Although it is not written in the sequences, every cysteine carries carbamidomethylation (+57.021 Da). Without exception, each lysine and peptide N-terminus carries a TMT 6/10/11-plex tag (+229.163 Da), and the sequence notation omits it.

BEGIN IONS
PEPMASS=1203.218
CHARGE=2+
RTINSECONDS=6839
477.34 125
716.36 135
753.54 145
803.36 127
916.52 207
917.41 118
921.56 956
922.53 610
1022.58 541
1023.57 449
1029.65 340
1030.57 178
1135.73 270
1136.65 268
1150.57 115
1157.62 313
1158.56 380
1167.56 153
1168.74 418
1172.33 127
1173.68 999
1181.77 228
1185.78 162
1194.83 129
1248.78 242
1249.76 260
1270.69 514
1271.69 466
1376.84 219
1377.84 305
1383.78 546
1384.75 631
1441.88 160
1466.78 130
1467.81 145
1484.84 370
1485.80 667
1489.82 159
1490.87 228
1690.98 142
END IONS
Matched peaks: 477.34 -> y2; 753.54 -> y4; 921.56 -> y6; 1022.58 -> y7; 1135.73 -> y8; 1248.78 -> y9; 1376.84 -> y10; 1489.82 -> y11; 716.36 -> b4; 803.36 -> b5; 916.52 -> b6; 1029.65 -> b7; 1157.62 -> b8; 1270.69 -> b9; 1383.78 -> b10; 1484.84 -> b11; 1466.78 -> b11-H2O; 1467.81 -> b11-NH3; 917.41 -> b6 iso1; 922.53 -> y6 iso1; 1023.57 -> y7 iso1; 1030.57 -> b7 iso1; 1271.69 -> b9 iso1
Sequence: QQTESLLQLLTPAYITK
P(correct): 0.99
Monoisotopic mass: 2404.3983 Da; Intensity explained: 58%; Bonds covered: 10 of 16; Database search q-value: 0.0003; Organism: Homo sapiens; Measured neutral mass: 2404.421 Da

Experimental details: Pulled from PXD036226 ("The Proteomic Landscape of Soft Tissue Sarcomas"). organism=Homo sapiens. Sample conditions: material: formalin-fixed paraffin-embedded tumour tissue; clinical group: soft tissue sarcoma; mixed: 10 sarcoma patient samples plus pooled reference; fraction: high-pH fraction 04. enzyme=trypsin. Setup: Orbitrap Fusion Lumos, CID. Low-resolution MS/MS; allow 0.5 m/z on fragment masses.